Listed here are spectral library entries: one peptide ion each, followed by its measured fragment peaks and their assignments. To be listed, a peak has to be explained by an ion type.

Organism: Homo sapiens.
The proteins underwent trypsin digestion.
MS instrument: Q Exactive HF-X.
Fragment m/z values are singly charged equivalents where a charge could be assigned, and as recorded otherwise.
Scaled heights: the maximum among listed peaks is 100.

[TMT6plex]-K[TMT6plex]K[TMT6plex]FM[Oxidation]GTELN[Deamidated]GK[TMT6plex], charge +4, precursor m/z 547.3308
1063.762 , 100 "a3" / 1461.907 , 94 "b7-CH4SO" / 433.298 , 91 "y2" / 230.171 , 72 "intact tag" / 1332.864 , 32 "b6-CH4SO" /
376.277 , 22 "y1" / 1690.018 , 20 "b9-CH4SO" / 1231.816 , 18 "b5-CH4SO" / 1278.793 , 16 "b5-NH3" / 661.411 , 16 "y4" /
1497.910 , 14 "a7" / 1525.904 , 14 "b7" / 559.435 , 12 "a1" / 1091.757 , 12 "b3" / 1574.993 , 10 "b8-CH4SO" /
1174.795 , 6 "b4-CH4SO" / 1368.867 , 6 "a6" / 102.055 , 6 "imm. E" / 531.299 , 6 "y3-NH3" / 1396.864 , 5 "b6" /
790.454 , 4 "y5" / 120.081 , 3 "imm. F" / 1238.794 , 3 "b4" / 294.219 , 3 "b1++" / 530.319 , 2 "y3-H2O" /
358.266 , 2 "y1-H2O"
Conf.: 0.99

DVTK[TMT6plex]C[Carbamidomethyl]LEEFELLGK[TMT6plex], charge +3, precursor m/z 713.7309
433.299 , 100 "y2" / 230.171 , 56 "intact tag" / 546.383 , 43 "y3" / 120.081 , 28 "imm. F" / 376.277 , 25 "y1" /
187.108 , 19 "a2" / 659.468 , 19 "y4" / 277.119 , 14 "int(EF)" / 673.411 , 11 "b4" / 1075.570 , 10 "b7" /
1204.612 , 10 "b8" / 459.314 , 9 "int(TK[TMT6plex])" / 102.055 , 8 "imm. E" / 246.128 , 8 "int(C[Carbamidomethyl]L-CO)" / 133.043 , 7 "imm. C(cam)" /
249.124 , 7 "int(EF-CO)" / 833.439 , 7 "b5" / 788.511 , 7 "y5" / 619.345 , 7 "int(TK[TMT6plex]C[Carbamidomethyl])" / 215.103 , 7 "b2" /
274.123 , 6 "int(C[Carbamidomethyl]L)" / 259.093 , 6 "int(EE)" / 243.135 , 6 "int(LE)" / 946.526 , 6 "b6" / 441.303 , 6 "int(TK[TMT6plex]-H2O)" /
215.140 , 5 "int(LE-CO)" / 403.166 , 5 "int(C[Carbamidomethyl]LE)" / 732.431 , 5 "int(TK[TMT6plex]C[Carbamidomethyl]L)" / 805.446 , 4 "a5" / 655.399 , 4 "b4-H2O" /
388.151 , 4 "int(EEF-H2O)" / 241.083 , 4 "int(EE-H2O)" / 935.581 , 3 "y6" / 503.287 , 3 "int(FELL)" / 390.203 , 3 "int(FEL)" /
918.529 , 3 "a6" / 406.163 , 3 "int(EEF)" / 201.124 , 3 "int(VT)" / 1176.619 , 2 "a8" / 183.113 , 2 "int(VT-H2O)" /
1057.557 , 2 "b7-H2O" / 558.382 , 2 "int(VTK[TMT6plex])" / 760.426 , 2 "int(K[TMT6plex]C[Carbamidomethyl]LE)" / 372.177 , 2 "int(LEE)" / 532.209 , 2 "int(C[Carbamidomethyl]LEE)" /
316.151 , 2 "b3" / 173.129 , 2 "int(VT-CO)" / 231.099 , 2 "int(EE-CO)" / 518.300 , 1 "int(K[TMT6plex]C[Carbamidomethyl])" / 631.382 , 1 "int(K[TMT6plex]C[Carbamidomethyl]L)"
Conf.: 0.99

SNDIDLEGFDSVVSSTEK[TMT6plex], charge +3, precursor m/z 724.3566
230.171 , 100 "intact tag" / 376.277 , 55 "y1" / 120.081 , 49 "imm. F" / 317.110 , 30 "b3" / 780.433 , 26 "y5" /
505.320 , 23 "y2" / 202.083 , 14 "b2" / 693.400 , 13 "y4" / 879.502 , 11 "y6" / 102.055 , 8 "imm. E" /
300.084 , 7 "b3-NH3" / 487.310 , 5 "y2-H2O" / 185.056 , 5 "b2-NH3" / 545.222 , 4 "b5" / 533.306 , 3 "y8++"
Conf.: 0.99

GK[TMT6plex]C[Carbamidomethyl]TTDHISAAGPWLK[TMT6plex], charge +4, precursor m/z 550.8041
230.171 , 100 "intact tag" / 110.072 , 60 "imm. H" / 376.277 , 56 "y1" / 1001.506 , 38 "a7" / 1029.501 , 34 "b7" /
489.361 , 31 "y2" / 892.442 , 12 "b6" / 1229.618 , 11 "b9" / 159.092 , 11 "imm. W" / 1211.609 , 10 "b9-H2O" /
1142.586 , 8 "b8" / 1114.591 , 8 "a8" / 415.287 , 7 "b2" / 675.442 , 7 "y3" / 1282.647 , 5 "b10-H2O" /
650.831 , 4 "b10++" / 1011.490 , 4 "b7-H2O" / 471.351 , 3 "y2-H2O" / 358.266 , 3 "y1-H2O" / 338.183 , 3 "int(HIS)"
Conf.: 0.99

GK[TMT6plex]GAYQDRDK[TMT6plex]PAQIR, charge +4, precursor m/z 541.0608
2161.229 , 100 "precursor" / 230.171 , 71 "intact tag" / 175.119 , 32 "y1" / 136.076 , 25 "imm. Y" / 941.611 , 22 "y6" /
472.309 , 20 "b3" / 1874.032 , 16 "b13" / 1212.739 , 14 "y8" / 543.346 , 13 "b4" / 515.351 , 12 "a4" /
1746.949 , 11 "y13" / 1846.037 , 10 "a13" / 415.288 , 10 "b2" / 1220.624 , 9 "b9" / 1745.970 , 8 "b12" /
158.093 , 8 "y1-NH3" / 1310.740 , 7 "y9-NH3" / 526.356 , 6 "int(K[TMT6plex]PA)" / 1195.715 , 5 "y8-NH3" / 1438.800 , 5 "y10-NH3" /
1729.923 , 5 "y13-NH3" / 1717.979 , 5 "a12" / 101.071 , 5 "imm. Q" / 112.087 , 5 "imm. R-NH3" / 1056.641 , 5 "y7" /
1601.864 , 4 "y11-NH3" / 678.416 , 4 "a5" / 706.409 , 3 "b5" / 1577.882 , 3 "b10" / 1549.888 , 3 "a10" /
949.498 , 3 "b7" / 297.156 , 3 "int(PAQ)" / 1105.599 , 3 "b8" / 271.177 , 2 "y2-NH3"
Conf.: 0.99